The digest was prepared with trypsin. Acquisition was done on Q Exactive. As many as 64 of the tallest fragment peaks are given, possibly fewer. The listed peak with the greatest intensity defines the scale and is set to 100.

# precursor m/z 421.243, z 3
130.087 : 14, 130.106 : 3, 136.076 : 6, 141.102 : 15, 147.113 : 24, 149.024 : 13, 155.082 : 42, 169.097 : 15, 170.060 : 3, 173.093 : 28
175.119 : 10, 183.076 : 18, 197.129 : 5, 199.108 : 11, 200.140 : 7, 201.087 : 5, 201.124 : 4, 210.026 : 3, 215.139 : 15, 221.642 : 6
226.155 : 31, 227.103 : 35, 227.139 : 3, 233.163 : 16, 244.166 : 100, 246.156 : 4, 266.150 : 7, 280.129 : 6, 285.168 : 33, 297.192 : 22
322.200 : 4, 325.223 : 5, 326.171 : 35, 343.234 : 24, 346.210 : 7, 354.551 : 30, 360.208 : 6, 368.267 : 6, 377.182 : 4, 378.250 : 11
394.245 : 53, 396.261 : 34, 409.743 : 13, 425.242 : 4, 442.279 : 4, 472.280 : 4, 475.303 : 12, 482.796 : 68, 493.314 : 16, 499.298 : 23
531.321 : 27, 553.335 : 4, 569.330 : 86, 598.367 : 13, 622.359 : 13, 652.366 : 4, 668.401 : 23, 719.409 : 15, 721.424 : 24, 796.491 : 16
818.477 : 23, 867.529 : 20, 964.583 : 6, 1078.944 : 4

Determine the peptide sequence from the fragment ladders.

Charge 3+ and m/z 421.243 put the neutral mass of the precursor at 1260.707 Da.

We read the y series from the C-terminus, starting from water plus a proton (19.018):
y1 147.113: +128.095 = K
y2 244.166: +97.053 = P
y3 343.234: +99.068 = V
y4 472.280: +129.046 = E
y5 569.330: +97.050 = P
y6 668.401: +99.071 = V
y7 796.491: +128.090 = K
y8 867.529: +71.038 = A
y9 964.583: +97.054 = P
Spacing between the final y ion and MH+: 297.13 = residues left unassigned

Putting the steps together: (297.13 Da)PAKVPEVPK. This is not a full sequence.

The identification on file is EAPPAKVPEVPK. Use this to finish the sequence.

- EAP: calculated 297.132, observed 297.13
Its calculated mass is 1260.708 Da, and the precursor gives 1260.707.

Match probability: 0.99
Interpreted peaks:
mz,ion
130.087,y1-NH3
141.102,internal AP-CO
147.113,y1
169.097,internal AP
173.093,a2
183.076,b2-H2O
197.129,internal VP
199.108,internal PE-CO
200.140,internal AK
201.087,b2
226.155,y2-H2O
227.103,internal PE
227.139,y2-NH3
244.166,y2
266.150,internal APP
280.129,b3-H2O
285.168,y5^2+
297.192,internal PAK
322.200,y9^3+
325.223,y3-H2O
326.171,internal VPE
343.234,y3
354.551,y10^3+
377.182,b4-H2O
394.245,internal PPAK
396.261,internal PAKV
425.242,internal VPEV
472.280,y4
482.796,y9^2+
493.314,internal PPAKV
531.321,y10^2+
569.330,y5
622.359,internal PAKVPE
668.401,y6
796.491,y7
867.529,y8
964.583,y9